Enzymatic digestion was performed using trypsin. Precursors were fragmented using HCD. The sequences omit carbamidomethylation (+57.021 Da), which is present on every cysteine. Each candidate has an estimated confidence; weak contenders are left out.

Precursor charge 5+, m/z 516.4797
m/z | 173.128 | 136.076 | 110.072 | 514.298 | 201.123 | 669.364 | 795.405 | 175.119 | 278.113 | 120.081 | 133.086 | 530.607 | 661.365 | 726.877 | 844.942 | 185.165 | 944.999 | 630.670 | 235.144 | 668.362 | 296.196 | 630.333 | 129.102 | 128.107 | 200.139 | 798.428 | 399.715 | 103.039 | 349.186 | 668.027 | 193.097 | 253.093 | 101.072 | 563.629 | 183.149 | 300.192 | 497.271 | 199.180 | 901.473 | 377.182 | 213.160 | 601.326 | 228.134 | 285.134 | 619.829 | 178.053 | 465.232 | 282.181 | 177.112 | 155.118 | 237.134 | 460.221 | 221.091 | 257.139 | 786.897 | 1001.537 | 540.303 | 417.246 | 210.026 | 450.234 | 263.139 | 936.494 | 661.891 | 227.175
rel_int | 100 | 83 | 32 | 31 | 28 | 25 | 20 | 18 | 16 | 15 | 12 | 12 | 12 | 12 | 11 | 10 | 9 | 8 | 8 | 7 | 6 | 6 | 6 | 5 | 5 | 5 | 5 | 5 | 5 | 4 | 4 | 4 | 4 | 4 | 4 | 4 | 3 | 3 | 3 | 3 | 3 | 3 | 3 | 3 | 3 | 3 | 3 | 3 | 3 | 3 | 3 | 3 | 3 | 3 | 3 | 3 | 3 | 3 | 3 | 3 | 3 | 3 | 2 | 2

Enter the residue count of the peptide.
Length: 22 residues.

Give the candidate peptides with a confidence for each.
SLGGYVLSLVHDVRFHHFPIER (prob. 99%)

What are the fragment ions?
y1 at 175.119; y3 at 417.246; y4 at 514.298; y5 at 661.365; y6 at 798.428; y6^2+ at 399.715; y9^2+ at 619.829; y10^2+ at 669.364; y11^2+ at 726.877; y12^2+ at 795.405; y12^3+ at 530.607; y13^2+ at 844.942; y13^3+ at 563.629; y14^3+ at 601.326; y15^2+ at 944.999; y15^3+ at 630.333; y16^2+ at 1001.537; y16^3+ at 668.027; b2 at 201.123; y4-17 at 497.271; y12-17^2+ at 786.897; y15-17^2+ at 936.494; b5-18 at 460.221; a2 at 173.128; int. VL-28 at 185.165; int. GY-28 at 193.097; int. VL at 213.160; int. GY at 221.091; int. LGG at 228.134; int. YV-28 at 235.144; int. VH at 237.134; int. HD at 253.093; int. FH-28 at 257.139; int. YV at 263.139; int. GGY at 278.113; int. VLS-18 at 282.181; int. FH at 285.134; int. VLS at 300.192; int. GGYV at 377.182; int. VRFH at 540.303; imm H at 110.072; imm F at 120.081; imm Y at 136.076; y15^3+ isotope at 630.670; y16^3+ isotope at 668.362